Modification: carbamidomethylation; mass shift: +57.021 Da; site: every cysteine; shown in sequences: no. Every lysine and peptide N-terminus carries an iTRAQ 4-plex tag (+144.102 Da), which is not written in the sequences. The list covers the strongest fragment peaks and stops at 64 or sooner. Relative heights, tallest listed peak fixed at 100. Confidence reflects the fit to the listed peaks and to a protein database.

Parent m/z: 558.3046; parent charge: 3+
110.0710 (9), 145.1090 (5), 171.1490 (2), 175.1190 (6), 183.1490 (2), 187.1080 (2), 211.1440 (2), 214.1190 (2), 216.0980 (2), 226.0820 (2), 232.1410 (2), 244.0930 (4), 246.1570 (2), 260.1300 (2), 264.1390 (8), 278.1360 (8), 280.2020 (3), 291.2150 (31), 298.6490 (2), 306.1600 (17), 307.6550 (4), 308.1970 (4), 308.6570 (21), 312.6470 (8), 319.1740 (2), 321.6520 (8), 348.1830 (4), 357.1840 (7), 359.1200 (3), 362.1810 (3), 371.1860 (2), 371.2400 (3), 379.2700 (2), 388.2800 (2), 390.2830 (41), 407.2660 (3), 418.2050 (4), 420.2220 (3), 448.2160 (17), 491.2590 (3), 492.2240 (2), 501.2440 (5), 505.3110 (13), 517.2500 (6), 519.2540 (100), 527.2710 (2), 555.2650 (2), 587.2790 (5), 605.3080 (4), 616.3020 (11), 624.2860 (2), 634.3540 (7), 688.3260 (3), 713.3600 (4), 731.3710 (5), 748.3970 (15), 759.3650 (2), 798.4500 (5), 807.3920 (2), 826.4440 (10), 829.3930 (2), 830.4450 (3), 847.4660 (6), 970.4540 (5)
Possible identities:
#1 SSEAPPLVNEDVK	99%
Calculated monoisotopic mass: 1671.8923 Da
Matched intensity: 65%
Bonds covered: 12 of 12
Taxon: Mus musculus
Precursor neutral mass: 1671.892 Da
Order not fixed by the main ion series: none
Marked peaks: whole tag = 145.11, int(PL-CO) = 183.15, int(PL) = 211.14, int(VN) = 214.12, int(NE-CO) = 216.10, int(NE-H2O) = 226.08, b1 = 232.14, int(NE) = 244.09, y1 = 291.22, int(PPL) = 308.20, b2 = 319.17, int(NED) = 359.12, y2 = 390.28, int(PPLV) = 407.27, a3 = 420.22, b3 = 448.22, a4 = 491.26, b4-H2O = 501.24, y3 = 505.31, b4 = 519.25, b5 = 616.30, y4 = 634.35, b6 = 713.36, y5-NH3 = 731.37, y5 = 748.40, a7 = 798.45, b7 = 826.44, y6-NH3 = 830.45, y6 = 847.47

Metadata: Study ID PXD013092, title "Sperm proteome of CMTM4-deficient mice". Taxon: Mus musculus. Sample conditions: material: sperm; itraq mix: Cmtm4 knockout and wild type. Digest: trypsin. The peptides were measured on Q Exactive.